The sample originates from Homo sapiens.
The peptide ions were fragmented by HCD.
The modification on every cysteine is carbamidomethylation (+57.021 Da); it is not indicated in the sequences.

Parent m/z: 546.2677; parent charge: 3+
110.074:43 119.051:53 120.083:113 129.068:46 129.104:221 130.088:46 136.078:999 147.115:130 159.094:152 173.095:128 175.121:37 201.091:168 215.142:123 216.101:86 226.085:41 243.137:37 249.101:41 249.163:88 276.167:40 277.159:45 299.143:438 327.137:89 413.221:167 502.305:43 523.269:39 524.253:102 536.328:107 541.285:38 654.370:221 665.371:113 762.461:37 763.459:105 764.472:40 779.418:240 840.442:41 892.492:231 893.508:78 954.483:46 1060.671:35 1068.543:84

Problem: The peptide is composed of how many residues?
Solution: 12 amino acid residues.

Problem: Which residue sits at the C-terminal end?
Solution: The residue is lysine (K).

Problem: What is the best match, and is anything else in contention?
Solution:
- YYLENNWLQHEK | 99%

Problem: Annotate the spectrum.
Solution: H immonium = 110.074 | y1-H2O = 129.104 | y1-NH3 = 130.088 | Y immonium = 136.078 | y1 = 147.115 | W immonium = 159.094 | internal LE-CO = 215.142 | internal LE = 243.137 | internal YL-CO = 249.163 | internal YL = 277.159 | a2 = 299.143 | b2 = 327.137 | y3 = 413.221 | y4-H2O = 523.269 | y4-NH3 = 524.253 | y4 = 541.285 | y5 = 654.370 | y6 = 840.442 | y7 = 954.483 | y8 = 1068.543

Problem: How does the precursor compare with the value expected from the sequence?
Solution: Calculated m/z 546.2633 implies an error of +8.0 ppm.